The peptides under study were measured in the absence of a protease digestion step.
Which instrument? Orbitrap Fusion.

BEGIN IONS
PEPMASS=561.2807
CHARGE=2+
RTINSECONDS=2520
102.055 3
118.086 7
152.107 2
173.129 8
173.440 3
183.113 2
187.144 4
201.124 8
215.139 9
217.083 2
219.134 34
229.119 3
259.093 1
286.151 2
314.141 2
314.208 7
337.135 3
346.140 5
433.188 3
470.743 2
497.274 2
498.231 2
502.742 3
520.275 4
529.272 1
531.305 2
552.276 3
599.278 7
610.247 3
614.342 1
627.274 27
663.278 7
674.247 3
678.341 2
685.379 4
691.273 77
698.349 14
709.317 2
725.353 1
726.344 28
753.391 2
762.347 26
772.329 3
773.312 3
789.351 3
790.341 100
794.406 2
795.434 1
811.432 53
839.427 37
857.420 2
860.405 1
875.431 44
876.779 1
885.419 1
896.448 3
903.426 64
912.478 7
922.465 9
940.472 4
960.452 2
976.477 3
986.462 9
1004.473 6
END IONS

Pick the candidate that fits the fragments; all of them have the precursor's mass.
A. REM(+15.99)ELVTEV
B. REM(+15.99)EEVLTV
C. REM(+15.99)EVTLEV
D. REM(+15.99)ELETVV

B: REM(+15.99)EEVLTV. For the b and y ions, the match counts are 6 for A, 10 for B, 7 for C and 5 for D.

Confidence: 99%
Interpreted peaks:
102.055 → imm. E
118.086 → y1+
187.144 → LT-CO internal
201.124 → y2-H2O+
215.139 → LT internal
219.134 → y2+
229.119 → EV internal
259.093 → EE internal
286.151 → b2+
314.208 → y3-H2O+
337.135 → b5-H2O++
346.140 → b5++
433.188 → b3+
498.231 → b4-CH4SO+
502.742 → b8++
552.276 → precursor-H2O++
627.274 → b5-CH4SO+
663.278 → a5+
674.247 → b5-NH3+
691.273 → b5+
726.344 → b6-CH4SO+
762.347 → a6+
772.329 → b6-H2O+
773.312 → b6-NH3+
790.341 → b6+
839.427 → b7-CH4SO+
875.431 → a7+
885.419 → b7-H2O+
903.426 → b7+
940.472 → b8-CH4SO+
976.477 → a8+
986.462 → b8-H2O+
1004.473 → b8+